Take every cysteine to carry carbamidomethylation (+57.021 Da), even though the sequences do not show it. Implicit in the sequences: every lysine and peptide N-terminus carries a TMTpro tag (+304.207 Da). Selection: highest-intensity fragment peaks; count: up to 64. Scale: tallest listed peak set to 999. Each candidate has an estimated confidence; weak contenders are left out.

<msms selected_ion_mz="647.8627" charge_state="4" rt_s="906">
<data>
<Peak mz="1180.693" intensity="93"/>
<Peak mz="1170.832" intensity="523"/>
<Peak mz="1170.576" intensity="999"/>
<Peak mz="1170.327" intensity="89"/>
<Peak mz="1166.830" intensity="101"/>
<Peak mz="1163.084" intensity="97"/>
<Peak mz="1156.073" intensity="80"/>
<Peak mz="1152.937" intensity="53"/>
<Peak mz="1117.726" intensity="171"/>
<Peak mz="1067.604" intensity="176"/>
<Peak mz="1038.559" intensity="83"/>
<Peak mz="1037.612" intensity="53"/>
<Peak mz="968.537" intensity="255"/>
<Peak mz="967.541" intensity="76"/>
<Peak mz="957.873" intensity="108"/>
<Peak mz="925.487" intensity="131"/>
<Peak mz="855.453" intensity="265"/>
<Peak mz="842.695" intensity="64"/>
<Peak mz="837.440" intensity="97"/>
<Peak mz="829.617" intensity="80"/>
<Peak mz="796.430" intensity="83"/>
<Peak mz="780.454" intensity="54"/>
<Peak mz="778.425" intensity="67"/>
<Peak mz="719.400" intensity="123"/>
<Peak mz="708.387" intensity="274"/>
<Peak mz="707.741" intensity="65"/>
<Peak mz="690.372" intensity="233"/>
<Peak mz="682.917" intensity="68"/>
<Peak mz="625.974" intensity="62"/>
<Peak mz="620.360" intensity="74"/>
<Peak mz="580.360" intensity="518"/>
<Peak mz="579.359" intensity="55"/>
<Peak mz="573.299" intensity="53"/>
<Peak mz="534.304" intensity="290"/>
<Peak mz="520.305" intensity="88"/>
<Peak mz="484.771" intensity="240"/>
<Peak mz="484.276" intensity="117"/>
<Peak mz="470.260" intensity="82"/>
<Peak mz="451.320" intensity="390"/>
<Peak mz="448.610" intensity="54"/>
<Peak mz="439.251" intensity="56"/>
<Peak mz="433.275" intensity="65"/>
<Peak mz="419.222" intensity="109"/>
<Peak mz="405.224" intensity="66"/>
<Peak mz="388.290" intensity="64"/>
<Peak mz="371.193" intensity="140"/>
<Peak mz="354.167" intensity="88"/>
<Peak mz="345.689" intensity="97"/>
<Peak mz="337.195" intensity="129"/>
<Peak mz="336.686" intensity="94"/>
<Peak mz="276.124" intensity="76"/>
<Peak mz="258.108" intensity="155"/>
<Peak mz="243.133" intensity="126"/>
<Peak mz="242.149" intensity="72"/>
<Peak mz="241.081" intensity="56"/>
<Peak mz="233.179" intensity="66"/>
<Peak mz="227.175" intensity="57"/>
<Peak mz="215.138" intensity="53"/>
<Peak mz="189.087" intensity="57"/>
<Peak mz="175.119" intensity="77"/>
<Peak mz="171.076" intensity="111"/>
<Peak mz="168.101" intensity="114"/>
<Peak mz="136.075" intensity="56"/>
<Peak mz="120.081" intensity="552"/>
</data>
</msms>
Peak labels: 451.320 (y1 +K); 580.360 (y2 +E); 796.430 (y4 +SE); 925.487 (y5 +E); 1038.559 (y6 +L); 433.275 (b1 +Q); 520.305 (b2 +S); 708.387 (b4 +TS); 855.453 (b5 +F); 968.537 (b6 +L); 1067.604 (b7 +V); 1180.693 (b8 +L); 778.425 (y4-H2O); 690.372 (b4-H2O); 837.440 (b5-H2O); 371.193 (internal-LQE); 470.260 (internal-VLQE); 484.276 (internal-LQEI); 120.081 (imm(F))
Assignment: QSTSFLVLQEILESEEK
Estimated confidence: 99%
Mods: only the fixed ones
Molecular formula: C103[13C]14H192N22[15N]4O38
Calculated mass: 2587.4242 Da
Mass error: -1.0 ppm
Bond coverage: 12 of 16
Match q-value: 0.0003
Protein match: PDZ and LIM domain protein 1 (PDLIM1, O00151)
Residues: 212-228
Organism: Homo sapiens
Neutral mass: 2587.422 Da
Stretches of unproven order: T3-S4, Q9-I11, S14-E15

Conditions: The material is from Homo sapiens. Sample details: run type: fraction series; material: spinal cord tissue; extract: high-pH reversed-phase peptide fraction; fraction: 87. Proteins were proteolysed with trypsin. MS/MS on Orbitrap Astral, fragmentation by HCD.